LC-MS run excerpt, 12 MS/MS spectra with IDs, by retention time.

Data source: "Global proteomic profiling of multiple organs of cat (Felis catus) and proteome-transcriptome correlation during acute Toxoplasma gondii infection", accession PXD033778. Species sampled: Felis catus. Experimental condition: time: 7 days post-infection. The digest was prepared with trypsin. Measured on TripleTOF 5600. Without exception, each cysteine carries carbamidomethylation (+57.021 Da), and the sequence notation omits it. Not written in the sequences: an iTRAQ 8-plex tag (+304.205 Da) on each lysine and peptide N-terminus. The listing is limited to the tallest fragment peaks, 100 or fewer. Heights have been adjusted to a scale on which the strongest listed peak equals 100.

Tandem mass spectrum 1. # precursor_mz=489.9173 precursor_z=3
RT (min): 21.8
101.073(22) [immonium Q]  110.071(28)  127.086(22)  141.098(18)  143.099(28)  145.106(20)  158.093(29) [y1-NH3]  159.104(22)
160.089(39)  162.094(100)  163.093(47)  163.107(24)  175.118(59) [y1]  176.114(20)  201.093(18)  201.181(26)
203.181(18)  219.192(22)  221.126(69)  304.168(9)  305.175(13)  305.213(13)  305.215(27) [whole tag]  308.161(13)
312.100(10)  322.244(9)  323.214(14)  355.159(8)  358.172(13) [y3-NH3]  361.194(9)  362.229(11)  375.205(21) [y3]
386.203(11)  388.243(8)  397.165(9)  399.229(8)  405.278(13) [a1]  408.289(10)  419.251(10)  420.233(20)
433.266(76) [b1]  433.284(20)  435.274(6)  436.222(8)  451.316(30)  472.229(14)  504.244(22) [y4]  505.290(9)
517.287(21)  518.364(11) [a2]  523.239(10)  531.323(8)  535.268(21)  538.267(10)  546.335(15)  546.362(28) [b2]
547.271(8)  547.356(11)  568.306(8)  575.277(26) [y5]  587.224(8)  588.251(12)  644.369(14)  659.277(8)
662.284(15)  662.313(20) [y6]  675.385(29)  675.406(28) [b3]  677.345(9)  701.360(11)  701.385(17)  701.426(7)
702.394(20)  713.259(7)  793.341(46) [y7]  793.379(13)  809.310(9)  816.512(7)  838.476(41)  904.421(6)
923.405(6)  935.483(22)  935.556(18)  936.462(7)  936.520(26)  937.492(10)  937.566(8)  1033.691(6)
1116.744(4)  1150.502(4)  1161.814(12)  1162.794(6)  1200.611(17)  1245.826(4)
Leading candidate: QLEMSAEAER [0.99]
Calculated monoisotopic mass: 1466.7342 Da
From protein: Plectin (PYGM, A0ABI7VTX6)

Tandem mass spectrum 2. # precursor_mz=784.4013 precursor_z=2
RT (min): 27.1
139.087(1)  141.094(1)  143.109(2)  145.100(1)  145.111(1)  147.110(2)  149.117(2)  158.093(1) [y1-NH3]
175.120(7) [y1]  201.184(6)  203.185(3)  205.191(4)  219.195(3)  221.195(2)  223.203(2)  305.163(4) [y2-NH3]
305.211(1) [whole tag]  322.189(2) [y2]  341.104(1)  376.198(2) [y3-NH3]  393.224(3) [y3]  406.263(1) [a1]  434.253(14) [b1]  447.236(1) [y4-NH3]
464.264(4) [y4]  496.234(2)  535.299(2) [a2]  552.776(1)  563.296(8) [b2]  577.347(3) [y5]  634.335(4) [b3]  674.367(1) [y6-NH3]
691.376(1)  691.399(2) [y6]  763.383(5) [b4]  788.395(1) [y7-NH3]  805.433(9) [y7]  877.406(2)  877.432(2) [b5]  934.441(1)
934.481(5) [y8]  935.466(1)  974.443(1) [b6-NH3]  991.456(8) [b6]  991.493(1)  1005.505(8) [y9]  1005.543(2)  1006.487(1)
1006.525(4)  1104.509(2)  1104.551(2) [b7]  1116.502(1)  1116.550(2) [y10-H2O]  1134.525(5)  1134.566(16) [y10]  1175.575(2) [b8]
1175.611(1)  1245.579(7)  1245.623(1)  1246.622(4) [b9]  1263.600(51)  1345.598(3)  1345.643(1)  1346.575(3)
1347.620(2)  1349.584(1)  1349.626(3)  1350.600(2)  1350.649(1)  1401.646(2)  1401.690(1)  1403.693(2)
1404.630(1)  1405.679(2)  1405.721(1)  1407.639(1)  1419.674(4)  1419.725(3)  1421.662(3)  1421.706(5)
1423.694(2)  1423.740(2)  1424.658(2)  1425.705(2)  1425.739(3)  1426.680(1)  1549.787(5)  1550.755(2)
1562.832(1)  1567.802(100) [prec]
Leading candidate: EEAENNLAAFR [0.99]
Calculated monoisotopic mass: 1566.7945 Da
From protein: Desmin (DES, A0ABI7XZW9)

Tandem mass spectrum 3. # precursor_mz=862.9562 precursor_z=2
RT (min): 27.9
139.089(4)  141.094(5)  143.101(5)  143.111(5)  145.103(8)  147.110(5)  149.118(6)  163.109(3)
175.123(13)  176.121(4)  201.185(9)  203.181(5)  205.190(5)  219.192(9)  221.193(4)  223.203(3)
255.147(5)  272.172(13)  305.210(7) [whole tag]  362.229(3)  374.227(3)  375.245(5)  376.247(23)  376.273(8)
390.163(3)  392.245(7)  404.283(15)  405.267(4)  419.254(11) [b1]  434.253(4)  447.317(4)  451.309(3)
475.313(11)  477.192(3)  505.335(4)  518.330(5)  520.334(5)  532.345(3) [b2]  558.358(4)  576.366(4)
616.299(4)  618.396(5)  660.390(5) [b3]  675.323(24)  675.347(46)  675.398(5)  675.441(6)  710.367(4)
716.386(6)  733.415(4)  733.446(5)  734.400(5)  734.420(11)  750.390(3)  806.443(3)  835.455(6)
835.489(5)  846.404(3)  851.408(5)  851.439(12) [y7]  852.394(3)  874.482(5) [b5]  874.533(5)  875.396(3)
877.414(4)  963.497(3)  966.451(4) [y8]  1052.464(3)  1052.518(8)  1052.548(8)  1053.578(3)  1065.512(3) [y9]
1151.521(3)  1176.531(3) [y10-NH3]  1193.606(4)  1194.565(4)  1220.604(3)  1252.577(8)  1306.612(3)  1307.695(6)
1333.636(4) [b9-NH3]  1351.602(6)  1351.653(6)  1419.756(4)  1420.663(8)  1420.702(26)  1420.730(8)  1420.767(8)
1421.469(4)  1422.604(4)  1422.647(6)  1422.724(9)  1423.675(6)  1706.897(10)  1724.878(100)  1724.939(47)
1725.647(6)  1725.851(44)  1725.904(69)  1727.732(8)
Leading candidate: NIQVDSPYEISR [0.90]
Calculated monoisotopic mass: 1723.9048 Da
From protein: Dolichyl-diphosphooligosaccharide--protein glycosyltransferase subunit 1 (RPN1, A0ABI7X044)

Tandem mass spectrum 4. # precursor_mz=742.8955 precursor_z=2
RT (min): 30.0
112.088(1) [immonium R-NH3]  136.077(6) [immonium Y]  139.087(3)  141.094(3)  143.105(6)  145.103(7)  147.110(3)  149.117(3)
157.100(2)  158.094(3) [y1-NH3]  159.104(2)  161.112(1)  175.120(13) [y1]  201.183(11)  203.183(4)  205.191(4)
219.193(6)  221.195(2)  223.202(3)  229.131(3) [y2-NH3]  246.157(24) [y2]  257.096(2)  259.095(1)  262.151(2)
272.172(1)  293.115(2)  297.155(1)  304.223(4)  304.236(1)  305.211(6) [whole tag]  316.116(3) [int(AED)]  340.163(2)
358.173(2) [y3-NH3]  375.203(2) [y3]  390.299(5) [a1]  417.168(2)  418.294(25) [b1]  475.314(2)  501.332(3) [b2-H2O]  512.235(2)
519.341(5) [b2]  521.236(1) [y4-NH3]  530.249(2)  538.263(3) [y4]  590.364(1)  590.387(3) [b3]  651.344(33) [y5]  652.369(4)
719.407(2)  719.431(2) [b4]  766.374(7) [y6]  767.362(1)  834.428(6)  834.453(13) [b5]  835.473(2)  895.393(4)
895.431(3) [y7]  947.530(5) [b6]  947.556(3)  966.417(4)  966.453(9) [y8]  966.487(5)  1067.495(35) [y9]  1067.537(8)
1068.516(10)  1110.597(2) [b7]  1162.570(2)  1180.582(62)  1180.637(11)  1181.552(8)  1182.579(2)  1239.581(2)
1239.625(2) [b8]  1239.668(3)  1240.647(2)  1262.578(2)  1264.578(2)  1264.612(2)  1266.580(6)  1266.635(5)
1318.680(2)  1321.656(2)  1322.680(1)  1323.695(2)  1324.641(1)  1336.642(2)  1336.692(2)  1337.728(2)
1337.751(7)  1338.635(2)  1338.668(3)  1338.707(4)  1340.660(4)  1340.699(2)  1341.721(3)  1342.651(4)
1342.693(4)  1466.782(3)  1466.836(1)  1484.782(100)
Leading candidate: LTAEDLYEAR [0.99]
Calculated monoisotopic mass: 1483.7825 Da
From protein: Plectin (PYGM, A0ABI7VTX6)

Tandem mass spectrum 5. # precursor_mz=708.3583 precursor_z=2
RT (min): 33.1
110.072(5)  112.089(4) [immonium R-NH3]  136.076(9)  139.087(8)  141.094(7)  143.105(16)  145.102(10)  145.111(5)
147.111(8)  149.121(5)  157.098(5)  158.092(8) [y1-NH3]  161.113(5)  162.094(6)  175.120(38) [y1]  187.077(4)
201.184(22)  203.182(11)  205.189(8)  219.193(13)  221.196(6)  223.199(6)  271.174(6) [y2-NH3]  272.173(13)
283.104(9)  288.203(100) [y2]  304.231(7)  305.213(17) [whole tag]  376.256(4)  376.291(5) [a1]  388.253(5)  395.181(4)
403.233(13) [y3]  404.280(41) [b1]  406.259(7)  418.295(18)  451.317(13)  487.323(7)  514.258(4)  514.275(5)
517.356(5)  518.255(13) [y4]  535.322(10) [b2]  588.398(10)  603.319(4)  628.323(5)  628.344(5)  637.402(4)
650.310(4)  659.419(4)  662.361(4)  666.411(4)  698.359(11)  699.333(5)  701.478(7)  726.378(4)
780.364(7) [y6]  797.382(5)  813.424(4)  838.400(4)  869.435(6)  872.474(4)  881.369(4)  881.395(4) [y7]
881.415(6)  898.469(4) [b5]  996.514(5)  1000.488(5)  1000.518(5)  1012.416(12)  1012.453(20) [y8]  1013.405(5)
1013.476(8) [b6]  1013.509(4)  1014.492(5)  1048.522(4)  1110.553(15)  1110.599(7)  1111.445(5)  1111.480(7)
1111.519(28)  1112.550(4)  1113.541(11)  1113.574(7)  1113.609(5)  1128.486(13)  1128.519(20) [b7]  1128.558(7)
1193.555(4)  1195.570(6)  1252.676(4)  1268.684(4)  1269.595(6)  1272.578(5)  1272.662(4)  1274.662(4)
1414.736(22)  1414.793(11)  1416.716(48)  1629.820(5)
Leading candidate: VMTFDDDIR [0.99]
Calculated monoisotopic mass: 1414.7069 Da
From protein: Armadillo repeat containing 6 (ARMC6, A0ABI7YUR7)

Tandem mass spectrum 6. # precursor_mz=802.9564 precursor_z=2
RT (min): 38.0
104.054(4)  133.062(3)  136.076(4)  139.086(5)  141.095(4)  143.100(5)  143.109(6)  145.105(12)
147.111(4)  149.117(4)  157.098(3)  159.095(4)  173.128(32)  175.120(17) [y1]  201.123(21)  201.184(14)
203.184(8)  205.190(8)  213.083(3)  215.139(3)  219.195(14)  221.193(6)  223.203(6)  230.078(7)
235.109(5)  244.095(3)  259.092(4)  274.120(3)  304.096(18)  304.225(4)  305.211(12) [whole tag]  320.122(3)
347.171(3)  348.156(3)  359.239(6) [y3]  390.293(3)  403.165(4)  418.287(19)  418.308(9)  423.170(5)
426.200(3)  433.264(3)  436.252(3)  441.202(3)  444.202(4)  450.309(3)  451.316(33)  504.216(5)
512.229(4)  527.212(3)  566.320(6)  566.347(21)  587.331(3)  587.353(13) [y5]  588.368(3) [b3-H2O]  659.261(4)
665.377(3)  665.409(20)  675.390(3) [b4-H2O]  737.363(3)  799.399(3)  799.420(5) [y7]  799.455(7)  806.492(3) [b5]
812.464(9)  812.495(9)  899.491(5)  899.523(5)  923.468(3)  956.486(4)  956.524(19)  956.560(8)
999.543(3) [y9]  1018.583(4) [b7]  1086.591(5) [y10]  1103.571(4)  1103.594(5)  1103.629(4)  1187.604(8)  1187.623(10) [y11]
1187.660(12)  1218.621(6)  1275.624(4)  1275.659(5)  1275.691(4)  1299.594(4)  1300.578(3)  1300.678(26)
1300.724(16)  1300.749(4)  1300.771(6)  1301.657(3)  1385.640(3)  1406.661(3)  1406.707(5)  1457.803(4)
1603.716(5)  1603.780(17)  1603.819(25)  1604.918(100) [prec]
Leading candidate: LTSSLPDVEALR [0.90]
Calculated monoisotopic mass: 1603.9088 Da
From protein: HECT domain-containing protein (HERC4, A0ABI7Z8A8)

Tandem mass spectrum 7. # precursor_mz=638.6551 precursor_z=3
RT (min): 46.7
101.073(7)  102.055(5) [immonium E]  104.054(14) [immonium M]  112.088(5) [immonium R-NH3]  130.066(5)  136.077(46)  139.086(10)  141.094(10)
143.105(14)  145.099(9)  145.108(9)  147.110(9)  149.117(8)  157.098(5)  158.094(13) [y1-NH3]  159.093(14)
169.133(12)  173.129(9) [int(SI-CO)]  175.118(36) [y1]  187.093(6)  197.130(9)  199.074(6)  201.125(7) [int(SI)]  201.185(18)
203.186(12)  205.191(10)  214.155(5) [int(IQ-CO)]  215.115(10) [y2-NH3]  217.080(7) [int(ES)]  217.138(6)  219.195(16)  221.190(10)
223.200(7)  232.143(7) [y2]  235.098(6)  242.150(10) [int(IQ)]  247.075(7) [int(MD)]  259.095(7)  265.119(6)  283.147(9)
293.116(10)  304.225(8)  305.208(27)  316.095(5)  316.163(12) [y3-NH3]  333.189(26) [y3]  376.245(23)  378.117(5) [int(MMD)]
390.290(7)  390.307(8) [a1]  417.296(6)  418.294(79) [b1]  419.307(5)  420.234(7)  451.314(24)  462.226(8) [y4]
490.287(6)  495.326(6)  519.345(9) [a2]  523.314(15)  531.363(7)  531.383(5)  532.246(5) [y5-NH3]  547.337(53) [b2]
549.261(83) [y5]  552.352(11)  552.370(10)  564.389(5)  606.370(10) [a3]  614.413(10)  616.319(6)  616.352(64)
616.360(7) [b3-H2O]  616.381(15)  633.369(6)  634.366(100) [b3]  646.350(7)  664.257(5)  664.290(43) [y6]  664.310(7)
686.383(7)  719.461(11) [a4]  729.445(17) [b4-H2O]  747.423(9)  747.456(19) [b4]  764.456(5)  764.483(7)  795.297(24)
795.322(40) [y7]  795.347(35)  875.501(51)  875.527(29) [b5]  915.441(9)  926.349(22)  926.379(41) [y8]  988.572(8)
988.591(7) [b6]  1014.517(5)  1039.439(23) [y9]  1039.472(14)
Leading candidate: IESIQLMMDSETGR [0.99]
Calculated monoisotopic mass: 1912.9541 Da
From protein: RRM domain-containing protein (RBM39, A0ABI7ZV41)

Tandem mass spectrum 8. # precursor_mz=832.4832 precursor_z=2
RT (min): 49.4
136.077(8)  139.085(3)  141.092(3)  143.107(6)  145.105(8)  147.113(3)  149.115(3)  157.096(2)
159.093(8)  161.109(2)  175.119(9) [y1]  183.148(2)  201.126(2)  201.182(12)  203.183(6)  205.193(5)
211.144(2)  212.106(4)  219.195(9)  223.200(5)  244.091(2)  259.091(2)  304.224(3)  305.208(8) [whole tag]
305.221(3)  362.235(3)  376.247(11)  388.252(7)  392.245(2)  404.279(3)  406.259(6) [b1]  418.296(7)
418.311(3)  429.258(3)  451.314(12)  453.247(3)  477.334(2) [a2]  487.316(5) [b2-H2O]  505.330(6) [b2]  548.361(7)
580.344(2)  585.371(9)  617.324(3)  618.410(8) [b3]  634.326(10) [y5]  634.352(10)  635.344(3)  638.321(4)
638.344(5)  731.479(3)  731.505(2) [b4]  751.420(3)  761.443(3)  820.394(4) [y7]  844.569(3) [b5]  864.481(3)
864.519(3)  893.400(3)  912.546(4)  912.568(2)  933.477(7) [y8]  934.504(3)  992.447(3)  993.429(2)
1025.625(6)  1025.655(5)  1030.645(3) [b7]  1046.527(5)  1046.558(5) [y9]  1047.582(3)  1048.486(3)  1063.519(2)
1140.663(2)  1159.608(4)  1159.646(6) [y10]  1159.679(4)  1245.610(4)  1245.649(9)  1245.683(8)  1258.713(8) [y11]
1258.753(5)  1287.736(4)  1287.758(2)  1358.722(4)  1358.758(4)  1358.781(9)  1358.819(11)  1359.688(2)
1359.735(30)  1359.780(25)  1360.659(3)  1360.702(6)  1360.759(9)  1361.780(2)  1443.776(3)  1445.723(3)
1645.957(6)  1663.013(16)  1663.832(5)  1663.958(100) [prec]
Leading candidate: TVLLLADQMISR [0.90]
Calculated monoisotopic mass: 1662.9645 Da

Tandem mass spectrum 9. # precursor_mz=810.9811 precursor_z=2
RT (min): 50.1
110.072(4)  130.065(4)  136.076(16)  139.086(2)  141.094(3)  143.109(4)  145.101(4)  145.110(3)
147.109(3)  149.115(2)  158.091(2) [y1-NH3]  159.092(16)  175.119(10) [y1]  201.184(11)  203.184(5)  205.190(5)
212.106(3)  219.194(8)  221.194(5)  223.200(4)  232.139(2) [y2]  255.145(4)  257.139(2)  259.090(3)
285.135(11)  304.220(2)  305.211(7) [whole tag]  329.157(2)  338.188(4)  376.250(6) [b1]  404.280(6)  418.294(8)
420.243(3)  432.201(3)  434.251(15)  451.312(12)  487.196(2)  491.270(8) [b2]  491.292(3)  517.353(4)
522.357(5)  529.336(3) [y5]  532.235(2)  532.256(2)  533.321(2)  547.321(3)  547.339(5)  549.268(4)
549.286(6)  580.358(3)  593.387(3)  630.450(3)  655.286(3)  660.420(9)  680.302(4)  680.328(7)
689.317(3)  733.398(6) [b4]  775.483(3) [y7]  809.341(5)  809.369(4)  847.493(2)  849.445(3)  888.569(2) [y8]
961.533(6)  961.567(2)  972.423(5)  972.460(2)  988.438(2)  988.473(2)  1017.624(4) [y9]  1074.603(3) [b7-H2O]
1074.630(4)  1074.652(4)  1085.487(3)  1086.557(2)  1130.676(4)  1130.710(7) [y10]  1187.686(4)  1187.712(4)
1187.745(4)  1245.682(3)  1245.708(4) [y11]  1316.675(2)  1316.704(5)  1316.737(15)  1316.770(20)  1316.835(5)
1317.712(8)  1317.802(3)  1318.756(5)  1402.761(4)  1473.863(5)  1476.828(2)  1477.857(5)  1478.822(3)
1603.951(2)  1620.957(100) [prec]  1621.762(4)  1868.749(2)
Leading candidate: ADIEIFVVVVGR [0.90]
Calculated monoisotopic mass: 1619.9553 Da
From protein: VWFA domain-containing protein (COL6A1, A0ABI8AFY4)

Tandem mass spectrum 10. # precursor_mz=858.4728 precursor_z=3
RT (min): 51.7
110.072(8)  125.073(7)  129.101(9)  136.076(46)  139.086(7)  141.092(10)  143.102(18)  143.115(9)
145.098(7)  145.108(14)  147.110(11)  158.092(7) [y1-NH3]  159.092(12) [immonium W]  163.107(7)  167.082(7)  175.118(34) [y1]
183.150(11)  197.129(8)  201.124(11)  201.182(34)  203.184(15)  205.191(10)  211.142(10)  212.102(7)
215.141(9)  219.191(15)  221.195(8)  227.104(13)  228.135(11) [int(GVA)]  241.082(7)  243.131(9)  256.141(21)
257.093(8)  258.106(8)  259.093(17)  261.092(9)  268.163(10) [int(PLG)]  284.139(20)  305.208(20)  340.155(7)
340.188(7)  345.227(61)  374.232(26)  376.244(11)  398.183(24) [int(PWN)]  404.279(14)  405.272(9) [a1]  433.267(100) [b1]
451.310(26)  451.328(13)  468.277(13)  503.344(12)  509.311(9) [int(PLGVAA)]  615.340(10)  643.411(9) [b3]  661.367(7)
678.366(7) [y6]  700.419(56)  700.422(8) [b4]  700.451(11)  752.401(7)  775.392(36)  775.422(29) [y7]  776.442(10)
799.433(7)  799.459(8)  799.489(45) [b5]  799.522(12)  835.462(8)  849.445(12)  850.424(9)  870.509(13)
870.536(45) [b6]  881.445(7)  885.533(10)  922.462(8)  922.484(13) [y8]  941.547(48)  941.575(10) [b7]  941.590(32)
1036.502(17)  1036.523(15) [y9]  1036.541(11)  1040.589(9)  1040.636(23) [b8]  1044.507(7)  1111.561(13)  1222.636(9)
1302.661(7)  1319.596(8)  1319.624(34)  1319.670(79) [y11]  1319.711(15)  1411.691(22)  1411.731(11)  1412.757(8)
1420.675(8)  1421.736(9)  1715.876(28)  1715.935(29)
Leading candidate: QPLGVAAVITPWNFPSAMITR [0.99]
Calculated monoisotopic mass: 2572.4143 Da
From protein: Succinate-semialdehyde dehydrogenase (ALDH5A1, A0ABI7ZDB1)

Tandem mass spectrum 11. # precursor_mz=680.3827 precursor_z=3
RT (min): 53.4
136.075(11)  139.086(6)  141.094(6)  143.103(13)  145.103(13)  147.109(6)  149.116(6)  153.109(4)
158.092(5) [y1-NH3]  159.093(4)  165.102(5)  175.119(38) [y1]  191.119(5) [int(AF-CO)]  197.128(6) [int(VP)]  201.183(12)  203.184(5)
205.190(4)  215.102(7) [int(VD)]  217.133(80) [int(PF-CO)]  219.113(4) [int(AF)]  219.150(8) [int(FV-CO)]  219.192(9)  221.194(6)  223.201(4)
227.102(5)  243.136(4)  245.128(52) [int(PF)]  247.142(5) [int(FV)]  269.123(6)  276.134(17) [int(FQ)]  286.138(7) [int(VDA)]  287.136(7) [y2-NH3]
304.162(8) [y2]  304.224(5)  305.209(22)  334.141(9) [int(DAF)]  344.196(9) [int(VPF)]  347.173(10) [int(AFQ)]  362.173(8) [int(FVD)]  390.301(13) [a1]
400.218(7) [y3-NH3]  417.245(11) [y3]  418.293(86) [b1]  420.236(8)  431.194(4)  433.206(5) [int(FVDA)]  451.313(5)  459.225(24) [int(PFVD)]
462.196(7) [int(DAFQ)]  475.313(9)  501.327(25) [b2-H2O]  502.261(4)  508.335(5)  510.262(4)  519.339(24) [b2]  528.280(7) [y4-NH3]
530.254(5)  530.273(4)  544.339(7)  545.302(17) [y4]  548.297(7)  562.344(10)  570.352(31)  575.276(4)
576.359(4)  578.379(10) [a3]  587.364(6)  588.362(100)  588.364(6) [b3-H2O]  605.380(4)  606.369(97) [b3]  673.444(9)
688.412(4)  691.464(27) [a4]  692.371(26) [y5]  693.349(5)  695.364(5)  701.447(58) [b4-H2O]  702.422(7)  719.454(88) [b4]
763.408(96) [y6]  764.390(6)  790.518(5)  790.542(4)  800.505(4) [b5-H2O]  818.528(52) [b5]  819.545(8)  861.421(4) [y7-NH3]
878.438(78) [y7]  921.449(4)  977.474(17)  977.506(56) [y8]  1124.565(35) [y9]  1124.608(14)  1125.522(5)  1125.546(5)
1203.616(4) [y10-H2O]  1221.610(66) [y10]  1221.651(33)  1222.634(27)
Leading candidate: LTSLVPFVDAFQLER [0.99]
Calculated monoisotopic mass: 2038.1406 Da
From protein: Eukaryotic translation initiation factor 3 subunit A (EIF3A, A0ABI7WQT7)

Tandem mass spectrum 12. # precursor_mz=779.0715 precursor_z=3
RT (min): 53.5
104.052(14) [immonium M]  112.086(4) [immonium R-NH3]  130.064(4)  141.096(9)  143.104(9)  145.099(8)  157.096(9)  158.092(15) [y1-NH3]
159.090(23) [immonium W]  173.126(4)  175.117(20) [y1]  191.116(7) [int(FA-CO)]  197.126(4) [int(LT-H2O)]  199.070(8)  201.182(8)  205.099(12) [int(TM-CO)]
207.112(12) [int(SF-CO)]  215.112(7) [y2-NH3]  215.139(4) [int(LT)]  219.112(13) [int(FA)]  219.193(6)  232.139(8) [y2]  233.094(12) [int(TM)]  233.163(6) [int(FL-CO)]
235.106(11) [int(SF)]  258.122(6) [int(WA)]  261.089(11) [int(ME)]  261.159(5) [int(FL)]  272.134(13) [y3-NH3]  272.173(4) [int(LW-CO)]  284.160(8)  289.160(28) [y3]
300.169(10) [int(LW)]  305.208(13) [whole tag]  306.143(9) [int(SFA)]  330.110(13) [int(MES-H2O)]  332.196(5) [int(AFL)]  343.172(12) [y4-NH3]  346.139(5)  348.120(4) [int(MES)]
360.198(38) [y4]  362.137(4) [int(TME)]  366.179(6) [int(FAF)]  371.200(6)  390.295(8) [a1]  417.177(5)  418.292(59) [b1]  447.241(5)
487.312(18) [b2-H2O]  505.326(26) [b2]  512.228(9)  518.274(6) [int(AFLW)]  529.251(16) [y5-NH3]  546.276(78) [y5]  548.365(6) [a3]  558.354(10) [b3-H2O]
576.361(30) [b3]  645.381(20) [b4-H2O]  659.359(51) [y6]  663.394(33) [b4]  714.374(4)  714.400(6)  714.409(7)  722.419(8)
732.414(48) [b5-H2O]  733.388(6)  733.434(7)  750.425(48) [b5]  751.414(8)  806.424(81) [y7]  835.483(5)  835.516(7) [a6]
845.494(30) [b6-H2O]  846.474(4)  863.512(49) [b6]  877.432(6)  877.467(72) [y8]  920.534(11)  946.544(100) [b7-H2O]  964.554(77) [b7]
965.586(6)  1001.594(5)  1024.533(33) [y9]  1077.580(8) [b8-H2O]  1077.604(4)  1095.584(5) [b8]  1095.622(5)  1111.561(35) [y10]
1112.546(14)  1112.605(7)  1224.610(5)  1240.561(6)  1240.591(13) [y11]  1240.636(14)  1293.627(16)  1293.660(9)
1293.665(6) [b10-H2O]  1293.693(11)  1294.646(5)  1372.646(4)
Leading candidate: LSASSLTMESFAFLWAGGR [0.99]
Calculated monoisotopic mass: 2334.1985 Da
From protein: Uncharacterized protein (HNRNPU, A0ABI7WM29)